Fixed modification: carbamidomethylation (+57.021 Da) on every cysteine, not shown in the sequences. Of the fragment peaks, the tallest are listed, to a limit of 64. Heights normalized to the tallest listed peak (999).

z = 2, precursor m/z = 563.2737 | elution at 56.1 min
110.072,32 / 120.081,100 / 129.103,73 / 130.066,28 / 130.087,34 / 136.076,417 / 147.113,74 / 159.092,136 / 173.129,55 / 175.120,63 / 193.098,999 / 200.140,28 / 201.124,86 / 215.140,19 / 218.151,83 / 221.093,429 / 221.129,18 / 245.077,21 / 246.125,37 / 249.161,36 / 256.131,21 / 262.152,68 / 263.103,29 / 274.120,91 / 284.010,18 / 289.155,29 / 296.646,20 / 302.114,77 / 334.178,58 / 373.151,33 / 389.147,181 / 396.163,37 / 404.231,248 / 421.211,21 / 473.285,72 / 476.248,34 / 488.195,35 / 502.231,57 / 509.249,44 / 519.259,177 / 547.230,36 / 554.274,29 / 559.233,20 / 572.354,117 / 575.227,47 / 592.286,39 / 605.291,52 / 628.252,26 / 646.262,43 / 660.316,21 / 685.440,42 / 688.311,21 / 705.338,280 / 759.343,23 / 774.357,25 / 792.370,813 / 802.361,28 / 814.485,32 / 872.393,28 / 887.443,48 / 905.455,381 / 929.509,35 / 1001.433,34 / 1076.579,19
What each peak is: y1+ +K = 147.113 | y2+ +A = 218.151 | y3+ +W = 404.231 | y4+ +D = 519.259 | y5+ +W = 705.338 | y6+ +S = 792.370 | y7+ +L = 905.455 | b2+ +GY = 221.093 | b3+ +L = 334.178 | b4+ +S = 421.211 | y1-H2O+ = 129.103 | y1-NH3+ = 130.087 | y2-H2O+ = 200.140 | y2-NH3+ = 201.124 | y4-NH3+ = 502.231 | y5-NH3+ = 688.311 | y6-H2O+ = 774.357 | y7-H2O+ = 887.443 | a2+ = 193.098 | precursor-H2O++ = 554.274 | int(SW-CO) = 246.125 | int(SW) = 274.120 | int(WD) = 302.114 | int(DWA) = 373.151 | int(SWD) = 389.147 | int(WDW) = 488.195 | int(WDWA) = 559.233 | int(SWDW) = 575.227 | imm Y = 136.076 | imm W = 159.092
Candidate: GYLSWDWAK 99%
Modifications: none; Elemental formula: C55H72N12O14; Backbone bonds with an ion: 7 of 8; Taxon: Homo sapiens; Observed mass: 1124.533 Da; Residues whose order the peaks leave open: G1-Y2

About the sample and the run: Sampled organism(s): Homo sapiens. Fragmentation used: HCD.